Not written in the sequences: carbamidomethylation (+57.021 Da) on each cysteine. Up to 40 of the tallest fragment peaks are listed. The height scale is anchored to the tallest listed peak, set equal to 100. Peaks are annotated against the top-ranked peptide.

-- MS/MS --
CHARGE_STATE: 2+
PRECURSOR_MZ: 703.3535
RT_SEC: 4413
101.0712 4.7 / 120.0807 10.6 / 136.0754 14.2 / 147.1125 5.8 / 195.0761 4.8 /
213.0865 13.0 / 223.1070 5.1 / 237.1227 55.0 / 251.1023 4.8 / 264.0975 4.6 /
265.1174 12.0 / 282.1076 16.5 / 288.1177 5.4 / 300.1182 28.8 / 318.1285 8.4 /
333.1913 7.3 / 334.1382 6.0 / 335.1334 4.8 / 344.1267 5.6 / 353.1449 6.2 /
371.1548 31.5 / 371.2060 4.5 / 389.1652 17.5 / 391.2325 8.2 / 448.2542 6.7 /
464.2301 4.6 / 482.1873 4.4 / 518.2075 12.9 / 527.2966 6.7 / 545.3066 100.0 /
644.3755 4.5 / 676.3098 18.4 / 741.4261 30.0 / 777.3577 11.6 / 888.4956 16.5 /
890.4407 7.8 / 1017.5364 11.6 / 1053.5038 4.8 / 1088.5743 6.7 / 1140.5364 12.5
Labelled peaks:
y1 147.11
y3 391.23
y4 448.25
y5 545.31
y6 644.38
y7 741.43
y8 888.50
y9 1017.54
y10 1088.57
b3 318.13
b4 389.17
b5 518.21
b2-H2O 213.09
b3-H2O 300.12
b4-H2O 371.15
SAE internal 288.12
imm(F) 120.08
Proposed sequence: [+42.0106]-STSAEFPVPGPFK (99%)
Precursor mass error: -0.1 ppm; Intensity explained: 58%; Bond coverage: 9 of 12; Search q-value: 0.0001
Likely interfering peptide: TYSYLTPDMWK, charge 2, m/z 702.83; its peaks: b2 265.12, y2 333.19, y3 464.23, y5 676.31, y6 777.36, y7 890.44, y8 1053.50, y9 1140.54

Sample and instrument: The origin of the sample is Actinia fragacea. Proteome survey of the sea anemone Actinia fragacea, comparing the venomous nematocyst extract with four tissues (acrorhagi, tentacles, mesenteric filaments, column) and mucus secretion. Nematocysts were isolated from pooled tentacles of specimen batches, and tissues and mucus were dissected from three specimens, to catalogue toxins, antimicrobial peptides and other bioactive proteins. Recorded for this sample: material: nematocysts; extract: SDT buffer protein extract, trypsin digest. The proteins were cleaved with trypsin. Note that the instrument was Q Exactive HF.